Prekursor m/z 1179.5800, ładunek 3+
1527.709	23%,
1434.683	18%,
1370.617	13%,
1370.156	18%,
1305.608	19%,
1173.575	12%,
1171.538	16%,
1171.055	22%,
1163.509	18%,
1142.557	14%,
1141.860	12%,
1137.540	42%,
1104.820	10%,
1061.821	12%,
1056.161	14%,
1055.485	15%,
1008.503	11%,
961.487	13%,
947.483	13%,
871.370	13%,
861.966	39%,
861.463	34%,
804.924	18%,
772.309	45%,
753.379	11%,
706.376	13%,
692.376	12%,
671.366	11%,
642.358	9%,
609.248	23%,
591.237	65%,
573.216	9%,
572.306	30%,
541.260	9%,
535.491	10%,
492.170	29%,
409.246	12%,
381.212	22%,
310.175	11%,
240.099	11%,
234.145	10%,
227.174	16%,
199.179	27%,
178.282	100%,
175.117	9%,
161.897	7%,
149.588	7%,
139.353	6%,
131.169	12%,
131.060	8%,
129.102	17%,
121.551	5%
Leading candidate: LLEQWEKDDDIEEGDLPEHKRPSAPIDFSK
Probability: 90%
Next best: none
Calculated monoisotopic mass: 3535.7107 Da
Error: +2.1 ppm
Intensity explained: 26%
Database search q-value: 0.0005
Source protein: LRP chaperone MESD (Mesd, Q9ERE7)
Protein's organism: Mus musculus
Order taken from the database: E3-K7, D8-E13, G14-D15, P17-R21, P22-A24, P25-D27, S29-K30
Annotation:
861.966,y15++ M+1
861.463,y15++
199.179,a2
381.212,y3
1305.608,y23++
804.924,y14++
129.102,y1-H2O
227.174,b2
706.376,y6
947.483,y17++
961.487,y9
1173.575,p-H2O+++
234.145,y2

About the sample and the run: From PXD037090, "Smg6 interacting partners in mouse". Source species: Mus musculus. Adult mouse testis lysate in nondenaturing buffer; IP with anti-SMG6, anti-SMG7 or rabbit IgG on Dynabeads Protein G; washed; nanoLC (C18, 30 min gradient) Orbitrap MS with HCD data-dependent acquisition. Sample conditions: material: chromatoid body from testis; genotype: Smg6 germ-cell conditional knockout (Ngn3-Cre); extract: DDX4 immunoprecipitation (chromatoid body isolation). Cleaved with trypsin. These are HCD spectra acquired on LTQ Orbitrap Elite.